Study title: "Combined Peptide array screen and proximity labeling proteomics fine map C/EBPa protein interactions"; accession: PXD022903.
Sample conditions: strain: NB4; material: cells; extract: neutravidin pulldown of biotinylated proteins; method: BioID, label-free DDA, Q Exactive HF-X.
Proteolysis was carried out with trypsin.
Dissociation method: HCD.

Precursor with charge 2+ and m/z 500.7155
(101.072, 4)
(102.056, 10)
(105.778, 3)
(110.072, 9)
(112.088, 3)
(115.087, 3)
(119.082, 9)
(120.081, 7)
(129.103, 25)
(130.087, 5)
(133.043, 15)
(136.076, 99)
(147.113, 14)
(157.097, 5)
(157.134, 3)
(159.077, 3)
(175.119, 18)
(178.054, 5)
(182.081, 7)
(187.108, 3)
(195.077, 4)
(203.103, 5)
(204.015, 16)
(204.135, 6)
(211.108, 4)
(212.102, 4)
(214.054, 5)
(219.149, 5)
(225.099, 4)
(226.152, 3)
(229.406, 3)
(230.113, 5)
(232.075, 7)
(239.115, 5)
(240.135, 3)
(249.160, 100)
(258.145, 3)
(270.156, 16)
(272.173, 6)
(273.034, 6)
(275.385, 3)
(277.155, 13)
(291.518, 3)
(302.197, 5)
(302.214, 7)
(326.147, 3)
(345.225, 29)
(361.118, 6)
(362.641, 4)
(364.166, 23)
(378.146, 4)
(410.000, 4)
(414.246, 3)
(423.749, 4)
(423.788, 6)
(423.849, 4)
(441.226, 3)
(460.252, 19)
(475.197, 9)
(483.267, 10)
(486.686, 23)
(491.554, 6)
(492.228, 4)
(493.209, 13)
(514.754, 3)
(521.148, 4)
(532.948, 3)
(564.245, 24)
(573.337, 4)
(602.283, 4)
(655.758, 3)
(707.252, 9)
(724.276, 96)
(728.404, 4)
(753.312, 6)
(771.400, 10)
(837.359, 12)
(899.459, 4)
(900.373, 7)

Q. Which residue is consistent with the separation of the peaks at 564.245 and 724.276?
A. Gap: 160.031 | Match: cysteine (C) with carbamidomethylation | Residue mass: 160.031

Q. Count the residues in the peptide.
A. The peptide has 8 residues.

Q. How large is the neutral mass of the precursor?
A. Subtract 1.00728 from the m/z and multiply the result by 2: 999.416 Da.

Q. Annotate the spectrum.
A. a2 249.160, immonium Y 136.076, y6 724.276, y1-H2O 129.103, y5 564.245, y3 364.166, immonium C(cam) 133.043, y1 147.113, b2 277.155, y4 493.209, y7 837.359, immonium E 102.056, y4-H2O 475.197, y6-NH3 707.252, int. C[+57.0215]A 232.075, int. C[+57.0215]AE 361.118, y2 204.135, y1-NH3 130.087, y6(2+) 362.641, int. C[+57.0215]AEC[+57.0215] 521.148, y2-NH3 187.108

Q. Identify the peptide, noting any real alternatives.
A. YIC[+57.0215]AEC[+57.0215]GK, 85% or YLC[+57.0215]AEC[+57.0215]GK, 15%